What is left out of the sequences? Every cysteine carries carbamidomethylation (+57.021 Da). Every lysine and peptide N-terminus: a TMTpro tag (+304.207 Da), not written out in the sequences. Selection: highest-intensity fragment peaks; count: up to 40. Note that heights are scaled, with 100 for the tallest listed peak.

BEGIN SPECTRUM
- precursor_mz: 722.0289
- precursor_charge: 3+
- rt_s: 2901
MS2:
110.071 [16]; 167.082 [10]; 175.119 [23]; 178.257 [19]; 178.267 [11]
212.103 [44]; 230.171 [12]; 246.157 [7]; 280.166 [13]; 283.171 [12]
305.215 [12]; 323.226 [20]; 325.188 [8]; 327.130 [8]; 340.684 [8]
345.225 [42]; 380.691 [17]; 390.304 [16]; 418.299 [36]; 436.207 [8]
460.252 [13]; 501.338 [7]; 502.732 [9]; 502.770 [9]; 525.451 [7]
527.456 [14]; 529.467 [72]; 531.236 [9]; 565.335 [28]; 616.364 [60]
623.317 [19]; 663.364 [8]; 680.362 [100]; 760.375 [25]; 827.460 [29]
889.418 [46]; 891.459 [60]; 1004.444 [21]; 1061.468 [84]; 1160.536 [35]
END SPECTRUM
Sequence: IM(+15.99)DPNIVGN(+0.98)EHYDVAR, probability 99%
Modified residues: oxidation on M2 and deamidation on N9; Calculated mass: 2163.0591 Da; Error: +2.7 ppm; Explained intensity: 78%; Cleavages seen: 14 of 15; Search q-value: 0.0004; Protein: ATP synthase F(1) complex catalytic subunit beta, mitochondrial (Atp5f1b, P56480); Protein's organism: Mus musculus
Annotation: 110.071 is imm. H; 175.119 is y1; 212.103 is PN internal; 246.157 is y2; 305.215 is whole tag; 325.188 is PNI internal; 327.130 is DPN internal; 345.225 is y3; 380.691 is y6^2; 390.304 is a1; 418.299 is b1; 436.207 is y7-H2O^2; 460.252 is y4; 501.338 is b2-CH4SO; 531.236 is y9^2; 565.335 is b2; 616.364 is b3-CH4SO; 623.317 is y5; 680.362 is b3; 760.375 is y6; 827.460 is b5-CH4SO; 889.418 is y7; 891.459 is b5; 1004.444 is y8; 1061.468 is y9; 1160.536 is y10

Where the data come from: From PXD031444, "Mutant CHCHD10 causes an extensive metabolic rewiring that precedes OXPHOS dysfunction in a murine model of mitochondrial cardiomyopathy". This sample is of Mus musculus origin. Sample conditions: material: heart. Proteins were cut into peptides with trypsin. For these measurements the instrument was Orbitrap Fusion Lumos and fragmentation was done by HCD.